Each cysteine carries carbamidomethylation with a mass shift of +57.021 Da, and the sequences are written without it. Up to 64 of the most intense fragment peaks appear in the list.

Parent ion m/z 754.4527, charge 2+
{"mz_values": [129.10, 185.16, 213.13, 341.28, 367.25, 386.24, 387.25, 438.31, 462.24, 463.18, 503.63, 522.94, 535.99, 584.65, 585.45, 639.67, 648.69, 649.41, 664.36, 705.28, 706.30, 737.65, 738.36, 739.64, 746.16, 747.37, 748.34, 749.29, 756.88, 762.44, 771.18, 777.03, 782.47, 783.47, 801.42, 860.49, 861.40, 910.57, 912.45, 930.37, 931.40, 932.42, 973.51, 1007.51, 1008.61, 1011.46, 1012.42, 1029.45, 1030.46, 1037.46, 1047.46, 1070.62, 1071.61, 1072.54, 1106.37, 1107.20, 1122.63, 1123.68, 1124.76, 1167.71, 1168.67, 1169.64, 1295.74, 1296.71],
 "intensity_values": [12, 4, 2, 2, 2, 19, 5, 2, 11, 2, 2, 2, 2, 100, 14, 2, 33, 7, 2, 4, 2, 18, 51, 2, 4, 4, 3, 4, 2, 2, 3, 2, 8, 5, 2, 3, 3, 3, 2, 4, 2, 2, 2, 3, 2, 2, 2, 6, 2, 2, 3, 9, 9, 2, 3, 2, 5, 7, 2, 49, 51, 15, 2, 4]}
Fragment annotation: y3 +PNR 386.24, y6 +FVD 747.37, y7 +I 860.49, y9 +PL 1070.62, y10 +P 1167.71, y10(2+) 584.65, y11(2+) +K 648.69, b2 +VI 213.13, b3 +K 341.28, b4 +P 438.31, b10 1122.63, a2 185.16, y3 iso1 387.25, y6 iso1 748.34
Sequence: VIKPPLIFVDPNR (prob. 0.99)
PTMs: none
Chemical formula: C72H118N18O17
Calculated mass: 1506.8922 Da
Mass error: -0.9 ppm
Bonds covered: 6 of 12
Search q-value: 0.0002
Protein: Treacle protein (TCOF1, Q13428)
Position in protein: 954-966
Taxon: Homo sapiens
Measured neutral mass: 1506.891 Da

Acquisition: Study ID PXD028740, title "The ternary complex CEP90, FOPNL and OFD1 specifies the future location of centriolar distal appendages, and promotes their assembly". Species sampled: Homo sapiens. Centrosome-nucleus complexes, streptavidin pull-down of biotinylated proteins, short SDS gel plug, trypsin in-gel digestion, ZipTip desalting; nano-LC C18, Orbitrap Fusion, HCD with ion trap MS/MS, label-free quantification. Experimental condition: strain: HEK293 Flp-In T-REx; material: centrosome-nucleus complexes; extract: streptavidin pull-down (BioID). Digestion: trypsin. For these measurements the instrument was Orbitrap Fusion and fragmentation was done by CID. The fragment scans are low resolution (about ±0.5 m/z).